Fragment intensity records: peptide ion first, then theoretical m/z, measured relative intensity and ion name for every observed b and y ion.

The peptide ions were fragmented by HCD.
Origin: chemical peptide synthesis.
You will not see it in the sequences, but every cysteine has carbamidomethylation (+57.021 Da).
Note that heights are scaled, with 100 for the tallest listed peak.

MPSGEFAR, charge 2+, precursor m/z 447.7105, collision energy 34
175.1190	39	y1
229.1005	3	b2
246.1561	3	y2
316.1326	3	b3
382.1903	32	y7²⁺
393.2245	13	y3
522.2671	3	y4
579.2885	27	y5
666.3206	100	y6
763.3734	67	y7

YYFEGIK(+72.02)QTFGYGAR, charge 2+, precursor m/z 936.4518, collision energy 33
175.1190	13	y1
246.1561	2	y2
303.1775	15	y3
327.1339	53	b2
466.2408	6	y4
474.2024	8	b3
523.2623	25	y5
550.2802	2	y9²⁺
603.2449	2	b4
660.2664	3	b5
670.3307	25	y6
771.3784	40	y7
773.3505	1	b6
899.4370	58	y8
1099.5531	100	y9
1212.6372	20	y10
1269.6586	88	y11
1398.7012	42	y12
1545.7697	33	y13
1708.8330	1	y14

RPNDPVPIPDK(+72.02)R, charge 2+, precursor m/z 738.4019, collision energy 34
175.1190	15	y1
254.1611	3	b2
375.2350	100	y2
445.2481	2	b8²⁺
483.2310	89	b4
587.3148	4	y4
651.3461	3	b11²⁺
679.3522	6	b6
797.4516	6	y6
889.4890	15	b8
993.5728	84	y8
1101.5687	60	b10
1108.5997	2	y9
1301.6848	2	b11
1319.6954	4	y11

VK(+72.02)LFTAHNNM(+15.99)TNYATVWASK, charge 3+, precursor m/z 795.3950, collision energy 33
147.1128	13	y1
234.1448	35	y2
300.1918	100	b2
305.1819	32	y3
413.2758	23	b3
491.2613	64	y4
492.2691	16	b8²⁺
590.3297	17	y5
622.8082	3	b10²⁺
691.3774	19	y6
762.4145	22	y7
826.8779	9	y14²⁺
862.3965	5	y15²⁺
912.9203	8	y16²⁺
925.4778	13	y8
986.4545	15	y17²⁺
1039.5208	11	y9
1042.9966	23	y18²⁺
1140.5684	11	y10
1143.0546	5	y19²⁺
1287.6038	3	y11
1401.6467	5	y12
1459.6998	3	b12
1515.6897	7	y13
1652.7485	3	y14

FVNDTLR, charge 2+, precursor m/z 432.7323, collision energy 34
175.1190	21	y1
247.1441	6	b2
288.2030	8	y2
361.1870	1	b3
389.2507	32	y3
504.2776	12	y4
618.3206	100	y5
717.3890	24	y6

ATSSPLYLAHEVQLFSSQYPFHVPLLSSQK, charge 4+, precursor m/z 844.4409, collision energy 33
147.1128	13	y1
173.0921	31	b2
181.6053	5	y3²⁺
275.1714	4	y2
347.1561	2	b4
362.2034	11	y3
449.2354	17	y4
504.7955	7	y9²⁺
521.2719	2	b10²⁺
562.3195	9	y5
578.3297	2	y10²⁺
626.8561	19	y11²⁺
675.4036	3	y6
708.3877	12	y12²⁺
772.4564	100	y7
815.9330	6	y14²⁺
824.4288	12	y21³⁺
859.4490	14	y15²⁺
871.5247	24	y8
885.8025	5	y23³⁺
932.9832	16	y16²⁺
940.1569	4	y24³⁺
989.5253	8	y17²⁺
1005.1868	3	b27³⁺
1008.5837	14	y9
1010.2026	12	y26³⁺
1039.2133	4	y27³⁺
1053.5546	5	y18²⁺
1068.2239	3	y28³⁺
1103.0887	8	y19²⁺
1155.6521	8	y10
1167.6101	8	y20²⁺
1170.5790	2	b11
1236.1395	10	y21²⁺
1252.7048	57	y11
1269.6473	5	b12
1271.6581	7	y22²⁺
1328.2001	2	y23²⁺
1397.7059	3	b13
1409.7318	3	y24²⁺
1415.7682	11	y12
1614.8219	3	b29²⁺
1717.8907	4	y15
1864.9592	3	y16

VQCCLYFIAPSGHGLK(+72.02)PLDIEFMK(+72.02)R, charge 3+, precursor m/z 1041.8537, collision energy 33
175.1190	9	y1
228.1343	3	b2
548.1956	2	b4
653.3439	1	y4
892.9718	1	y14²⁺
895.4706	2	y6
985.0142	2	y16²⁺
1010.4976	2	y7
1020.5328	3	y17²⁺
1077.0748	1	y18²⁺
1220.6344	7	y9
1420.7505	1	y10
1448.7134	100	y23²⁺
1590.8560	2	y12
1969.0211	1	y16